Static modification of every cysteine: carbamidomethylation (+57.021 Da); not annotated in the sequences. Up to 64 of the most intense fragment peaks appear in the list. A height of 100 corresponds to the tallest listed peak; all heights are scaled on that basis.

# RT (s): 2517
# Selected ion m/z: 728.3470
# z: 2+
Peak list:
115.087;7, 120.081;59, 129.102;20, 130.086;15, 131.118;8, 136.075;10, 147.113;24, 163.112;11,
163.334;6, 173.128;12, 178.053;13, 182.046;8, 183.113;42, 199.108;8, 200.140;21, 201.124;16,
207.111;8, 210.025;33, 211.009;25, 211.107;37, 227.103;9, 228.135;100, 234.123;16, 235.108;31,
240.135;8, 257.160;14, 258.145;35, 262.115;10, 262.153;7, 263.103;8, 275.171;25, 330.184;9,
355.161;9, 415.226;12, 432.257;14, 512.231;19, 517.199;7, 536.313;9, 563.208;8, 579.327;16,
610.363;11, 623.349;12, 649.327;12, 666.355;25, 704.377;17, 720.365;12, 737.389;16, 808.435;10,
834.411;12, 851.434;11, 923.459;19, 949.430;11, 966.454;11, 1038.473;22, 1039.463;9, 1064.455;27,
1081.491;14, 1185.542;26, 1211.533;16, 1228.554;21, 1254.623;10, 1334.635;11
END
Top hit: LNFDDNASFR[Deamidated]QK (probable, 90%)
Mass error: +0.3 ppm; Explained intensity: 58%; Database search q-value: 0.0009; Neutral mass: 1454.679 Da; Order not fixed by the main ion series: L1-N2
Labelled peaks:
| m/z | ion |
|---|---|
| 120.081 | imm. F |
| 129.102 | y1-H2O |
| 130.086 | y1-NH3 |
| 147.113 | y1 |
| 200.140 | a2 |
| 207.111 | internal SF-CO |
| 211.107 | b2-NH3 |
| 228.135 | b2 |
| 235.108 | internal SF |
| 257.160 | y2-H2O |
| 258.145 | y2-NH3 |
| 263.103 | internal FD |
| 275.171 | y2 |
| 415.226 | y3-NH3 |
| 432.257 | y3 |
| 579.327 | y4 |
| 649.327 | y5-NH3 |
| 666.355 | y5 |
| 720.365 | y6-NH3 |
| 737.389 | y6 |
| 834.411 | y7-NH3 |
| 851.434 | y7 |
| 949.430 | y8-NH3 |
| 966.454 | y8 |
| 1064.455 | y9-NH3 |
| 1081.491 | y9 |
| 1211.533 | y10-NH3 |
| 1228.554 | y10 |

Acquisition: enzyme=trypsin. How were the spectra acquired? On Q Exactive, using HCD.